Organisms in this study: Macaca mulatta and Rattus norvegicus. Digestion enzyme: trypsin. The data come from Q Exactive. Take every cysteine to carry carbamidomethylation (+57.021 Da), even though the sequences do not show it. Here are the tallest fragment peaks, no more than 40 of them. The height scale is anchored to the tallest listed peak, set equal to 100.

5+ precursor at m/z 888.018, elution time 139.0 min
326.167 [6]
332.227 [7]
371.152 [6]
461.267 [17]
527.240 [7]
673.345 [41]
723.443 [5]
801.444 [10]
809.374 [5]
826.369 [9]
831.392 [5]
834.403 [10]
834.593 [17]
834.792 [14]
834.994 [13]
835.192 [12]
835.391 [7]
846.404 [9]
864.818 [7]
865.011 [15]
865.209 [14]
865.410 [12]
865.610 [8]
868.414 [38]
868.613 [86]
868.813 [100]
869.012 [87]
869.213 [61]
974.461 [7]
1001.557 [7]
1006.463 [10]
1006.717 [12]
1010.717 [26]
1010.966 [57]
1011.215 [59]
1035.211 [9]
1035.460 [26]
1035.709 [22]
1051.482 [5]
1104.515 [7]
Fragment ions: int PDL (326.17); y3 (332.23); y4 (461.27); int PDEGK (527.24); y6 (673.35); b7 (723.44); y7 (801.44); precursor-H3PO4(5+) (868.41); precursor-H3PO4(5+)+i (868.61); precursor-H3PO4(5+)+2i (868.81); precursor-H3PO4(5+)+3i (869.01); y9 (1001.56)
ID: VAKPDLVHQEAVDKEESYESSGEHES(+79.97)LTMESLKPDEGKK
Confidence: long shot
Could also be: VAKPDLVHQEAVDKEESYESSGEHESLT(+79.97)MESLKPDEGKK (long shot); VAKPDLVHQEAVDKEESYES(+79.97)SGEHESLTMESLKPDEGKK (long shot); VAKPDLVHQEAVDKEES(+79.97)YESSGEHESLTMESLKPDEGKK (long shot)
The peaks do not settle the modification site.
Precursor neutral mass: 4435.054 Da